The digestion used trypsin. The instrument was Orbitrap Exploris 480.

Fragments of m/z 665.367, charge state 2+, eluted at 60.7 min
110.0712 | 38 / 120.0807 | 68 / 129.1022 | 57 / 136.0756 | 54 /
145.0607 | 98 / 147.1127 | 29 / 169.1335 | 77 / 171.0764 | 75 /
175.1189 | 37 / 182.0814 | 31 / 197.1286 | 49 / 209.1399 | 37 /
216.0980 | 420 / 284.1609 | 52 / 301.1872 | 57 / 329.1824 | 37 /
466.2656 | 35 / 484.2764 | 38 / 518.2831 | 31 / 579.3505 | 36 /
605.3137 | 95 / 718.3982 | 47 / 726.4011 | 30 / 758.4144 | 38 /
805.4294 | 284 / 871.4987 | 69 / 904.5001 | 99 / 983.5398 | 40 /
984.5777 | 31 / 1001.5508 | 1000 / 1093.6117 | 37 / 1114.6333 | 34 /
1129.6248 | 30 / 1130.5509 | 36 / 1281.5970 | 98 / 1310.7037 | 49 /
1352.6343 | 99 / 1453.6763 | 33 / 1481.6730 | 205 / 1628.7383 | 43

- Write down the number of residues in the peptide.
  A total of 13 residues.

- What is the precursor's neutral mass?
  1328.719 Da, where the mass equals 2 times (m/z − 1.00728).

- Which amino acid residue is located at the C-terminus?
  Residue: lysine (K).

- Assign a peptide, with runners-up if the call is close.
  SGALPVSLSIEEK (confident, 99%)

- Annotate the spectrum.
  147.1127 (y1), 518.2831 (y4), 605.3137 (y5), 718.3982 (y6), 805.4294 (y7), 904.5001 (y8), 1001.5508 (y9), 1114.6333 (y10), 145.0607 (b2), 216.0980 (b3), 329.1824 (b4), 129.1022 (y1-H2O), 983.5398 (y9-H2O), 301.1872 (a4), 169.1335 (internal PV-CO), 197.1286 (internal PV), 284.1609 (internal PVS), 484.2764 (internal PVSLS)

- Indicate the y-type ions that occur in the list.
  y1, y4, y5, y6, y7, y8, y9 and y10.

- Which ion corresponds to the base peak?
  Peak m/z 1001.5508 -> y9: the last 9 residues (PVSLSIEEK), charge 1+.

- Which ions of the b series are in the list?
  b2, b3 and b4.

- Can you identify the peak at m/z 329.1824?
  m/z: 329.1824 | Ion: b4 | Description: the first 4 residues (SGAL), charge 1+